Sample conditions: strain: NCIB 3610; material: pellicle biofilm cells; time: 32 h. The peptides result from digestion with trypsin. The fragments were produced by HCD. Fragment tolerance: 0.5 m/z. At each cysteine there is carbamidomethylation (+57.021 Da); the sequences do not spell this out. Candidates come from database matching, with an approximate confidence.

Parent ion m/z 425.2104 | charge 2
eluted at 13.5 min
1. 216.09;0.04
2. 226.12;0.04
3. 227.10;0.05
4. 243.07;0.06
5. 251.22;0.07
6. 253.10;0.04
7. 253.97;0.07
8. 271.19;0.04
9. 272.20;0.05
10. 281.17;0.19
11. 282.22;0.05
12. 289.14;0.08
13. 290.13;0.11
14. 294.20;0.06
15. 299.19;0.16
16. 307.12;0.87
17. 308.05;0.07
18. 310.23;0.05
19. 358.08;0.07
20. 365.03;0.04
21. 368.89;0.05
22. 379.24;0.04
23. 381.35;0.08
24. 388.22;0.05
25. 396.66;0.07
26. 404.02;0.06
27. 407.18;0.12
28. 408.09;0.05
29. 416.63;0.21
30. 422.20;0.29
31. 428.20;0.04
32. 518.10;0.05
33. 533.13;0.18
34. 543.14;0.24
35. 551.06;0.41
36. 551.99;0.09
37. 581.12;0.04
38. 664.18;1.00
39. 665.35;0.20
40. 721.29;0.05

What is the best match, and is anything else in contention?
#1 GKIEDCK - 99%

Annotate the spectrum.
y5 at 664.18 | y2 at 307.12 | y4 at 551.06 | y3 at 422.20 | b5 at 543.14 | y5 iso1 at 665.35 | b3-H2O at 281.17 | y4-H2O at 533.13 | b3 at 299.19 | y2-NH3 at 290.13 | y4 iso1 at 551.99 | y2-H2O at 289.14 | y3-H2O at 404.02 | a3 at 271.19 | b4 at 428.20

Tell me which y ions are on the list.
y2, y3, y4 and y5.